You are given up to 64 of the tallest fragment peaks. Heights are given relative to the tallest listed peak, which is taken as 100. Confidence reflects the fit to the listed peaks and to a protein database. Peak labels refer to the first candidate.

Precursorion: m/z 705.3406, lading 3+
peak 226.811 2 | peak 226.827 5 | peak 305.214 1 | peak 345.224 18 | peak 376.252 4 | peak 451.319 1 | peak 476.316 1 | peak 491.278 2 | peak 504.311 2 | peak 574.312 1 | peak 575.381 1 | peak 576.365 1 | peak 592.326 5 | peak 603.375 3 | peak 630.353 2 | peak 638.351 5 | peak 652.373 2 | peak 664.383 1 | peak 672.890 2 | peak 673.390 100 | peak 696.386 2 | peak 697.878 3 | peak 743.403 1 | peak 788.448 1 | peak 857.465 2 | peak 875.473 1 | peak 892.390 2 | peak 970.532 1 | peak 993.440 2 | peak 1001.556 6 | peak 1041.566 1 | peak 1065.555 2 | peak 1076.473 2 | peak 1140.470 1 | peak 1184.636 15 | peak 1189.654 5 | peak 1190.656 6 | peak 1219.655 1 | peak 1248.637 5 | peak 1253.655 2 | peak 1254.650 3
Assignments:
y7: 892.39
y8 +T: 993.44
y9 +M[Oxidation]: 1140.47
b1 +[TMTpro]-A: 376.25
b2 +D: 491.28
b3 +T: 592.33
b5 +PV: 788.45
b6 +S: 875.47
y9-CH4SO: 1076.47
b3-H2O: 574.31
b6-H2O: 857.47
tag ion: 305.21
Ranked matches:
  [TMTpro]-ADTPVSVM[Oxidation]TSNNESWR (0.90)
Modifications: a TMTpro tag on the N-terminus and oxidation on M8 | Mass error: -3.4 ppm | Matched intensity: 11% | Bonds covered: 8 of 15 | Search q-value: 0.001 | Neutral mass: 2113.000 Da

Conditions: Sampled organism(s): Bdellovibrio bacteriovorus HD100. Conditions of this sample: strain: HD100 and K-12 MG1655; material: cell pellet; genotype: wild type; medium: Ca/HEPES buffer. For digestion, trypsin was used. Analysis was carried out on Orbitrap Fusion Lumos.